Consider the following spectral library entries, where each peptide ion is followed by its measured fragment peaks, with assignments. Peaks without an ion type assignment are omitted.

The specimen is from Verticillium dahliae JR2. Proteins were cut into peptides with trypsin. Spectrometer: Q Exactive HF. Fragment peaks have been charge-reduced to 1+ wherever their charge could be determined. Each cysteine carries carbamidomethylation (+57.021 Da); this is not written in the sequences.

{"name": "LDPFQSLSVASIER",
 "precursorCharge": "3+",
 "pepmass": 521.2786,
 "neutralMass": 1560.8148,
 "peakList": [[120.081,126,"imm. F"],[159.113,157,"int(SV-CO)"],[175.119,240,"y1"],[187.107,81,"int(SV)"],[201.123,251,"a2"],[217.134,209,"int(PF-CO)"],[229.117,212,"b2"],[245.128,161,"int(PF)"],[287.135,63,"y2-NH3"],[304.161,96,"y2"],[373.186,380,"int(PFQ)"],[417.245,117,"y3"],[460.217,134,"int(PFQS)"],[504.277,654,"y4"],[575.315,999,"y5"],[601.296,63,"b5"],[670.320,120,"b6-H2O"],[674.383,276,"y6"],[688.331,103,"b6"],[743.403,59,"y7-H2O"],[761.416,624,"y7"],[961.534,111,"y9"]]}
Confidence in the match: very high

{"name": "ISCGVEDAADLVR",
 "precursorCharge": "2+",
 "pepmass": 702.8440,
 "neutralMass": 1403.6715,
 "peakList": [[133.043,258,"imm. C(cam)"],[173.129,116,"a2"],[175.119,194,"y1"],[201.124,140,"b2"],[218.060,184,"int(CG)"],[248.070,129,"int(SC)"],[274.188,54,"y2"],[305.091,171,"int(SCG)"],[317.128,293,"int(CGV)"],[343.143,223,"b3-H2O"],[387.272,228,"y3"],[404.159,127,"int(SCGV)"],[418.174,62,"b4"],[446.169,56,"int(CGVE)"],[502.299,92,"y4"],[573.337,175,"y5"],[644.374,365,"y6"],[759.400,458,"y7"],[870.433,118,"y8-H2O"],[888.443,999,"y8"],[987.509,235,"y9"],[1044.533,692,"y10"],[1186.550,63,"y11-H2O"],[1204.561,272,"y11"],[1291.596,144,"y12"]]}
Confidence in the match: very high

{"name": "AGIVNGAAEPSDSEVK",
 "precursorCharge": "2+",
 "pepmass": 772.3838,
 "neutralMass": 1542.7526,
 "peakList": [[129.103,148,"y1-H2O"],[147.113,86,"y1"],[214.119,80,"int(VN)"],[214.156,54,"a3"],[242.150,681,"b3"],[243.108,116,"int(NGA)"],[246.181,61,"y2"],[300.120,72,"int(PSD)"],[313.224,136,"a4"],[314.146,57,"int(NGAA)"],[341.220,103,"b4"],[438.234,73,"b5-NH3"],[462.255,166,"y4"],[495.256,138,"b6-NH3"],[516.192,86,"int(PSDSE)"],[566.298,76,"b7-NH3"],[615.261,84,"int(PSDSEV)"],[761.369,999,"y7"],[872.399,96,"y8-H2O"],[890.409,272,"y8"],[961.449,599,"y9"],[1032.497,113,"y10"],[1089.506,462,"y11"],[1186.523,70,"y12-NH3"],[1203.553,519,"y12"],[1302.600,104,"y13"]]}
Confidence in the match: very high

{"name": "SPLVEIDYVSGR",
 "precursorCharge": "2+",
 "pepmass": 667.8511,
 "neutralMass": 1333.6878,
 "peakList": [[136.076,38,"imm. Y"],[157.097,343,"a2"],[175.119,50,"y1"],[183.149,147,"int(PL-CO)"],[185.092,473,"b2"],[185.165,102,"int(LV-CO)"],[201.124,15,"int(VE-CO)"],[211.144,205,"int(PL)"],[213.159,55,"int(LV)"],[229.118,48,"int(VE)"],[232.141,39,"y2"],[280.165,139,"b3-H2O"],[298.176,789,"b3"],[302.147,14,"y3-NH3"],[310.213,62,"int(PLV)"],[319.172,103,"y3"],[342.201,36,"int(LVE)"],[369.249,152,"a4"],[379.234,38,"b4-H2O"],[397.244,165,"b4"],[418.240,62,"y4"],[439.253,49,"int(PLVE)"],[526.288,120,"b5"],[581.304,428,"y5"],[696.332,404,"y6"],[809.414,424,"y7"],[920.447,56,"y8-H2O"],[921.435,38,"y8-NH3"],[938.457,999,"y8"],[1037.526,479,"y9"],[1150.612,300,"y10"]]}
Confidence in the match: very high